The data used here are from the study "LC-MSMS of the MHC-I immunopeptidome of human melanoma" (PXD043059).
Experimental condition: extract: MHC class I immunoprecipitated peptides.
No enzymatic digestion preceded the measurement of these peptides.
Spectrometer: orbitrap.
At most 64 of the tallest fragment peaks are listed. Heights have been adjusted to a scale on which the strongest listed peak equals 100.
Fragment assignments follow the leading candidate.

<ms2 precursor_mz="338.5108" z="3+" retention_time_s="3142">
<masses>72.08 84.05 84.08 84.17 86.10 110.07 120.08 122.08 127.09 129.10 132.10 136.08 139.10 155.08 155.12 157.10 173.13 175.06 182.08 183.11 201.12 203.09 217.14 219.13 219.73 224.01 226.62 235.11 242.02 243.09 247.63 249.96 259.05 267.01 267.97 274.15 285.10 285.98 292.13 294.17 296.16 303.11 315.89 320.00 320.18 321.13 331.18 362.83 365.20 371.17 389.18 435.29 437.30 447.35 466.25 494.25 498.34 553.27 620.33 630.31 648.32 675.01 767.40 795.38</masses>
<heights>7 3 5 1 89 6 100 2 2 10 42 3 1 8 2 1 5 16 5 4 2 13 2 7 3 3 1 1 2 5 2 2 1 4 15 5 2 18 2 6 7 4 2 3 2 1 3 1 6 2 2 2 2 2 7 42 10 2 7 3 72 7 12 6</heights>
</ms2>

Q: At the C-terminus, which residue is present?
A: The residue is leucine or isoleucine (L/I).

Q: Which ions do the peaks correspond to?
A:
132.10  y1+ +L
219.13  y2+ +S
294.17  b2+ +RH
365.20  b3+ +A
494.25  b4+ +E
247.63  b4++
296.16  b5++ +P
648.32  b6+ +G
795.38  b7+ +F
201.12  y2-H2O+
630.31  b6-H2O+
466.25  a4+
620.33  a6+
767.40  a7+
127.09  PG-CO internal
155.08  PG internal
235.11  FS internal
389.18  PGFS internal
84.05  imm. E-H2O
86.10  imm. L/I
110.07  imm. H
120.08  imm. F

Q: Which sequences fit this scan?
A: RHAEPGFSL
Match probability: 0.99
Could also be: none

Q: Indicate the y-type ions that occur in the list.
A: y1 and y2.

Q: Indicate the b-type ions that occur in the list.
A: b2, b3, b4, b5, b6 and b7.

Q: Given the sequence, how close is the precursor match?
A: Error +1.5 ppm vs. calculated m/z 338.5103.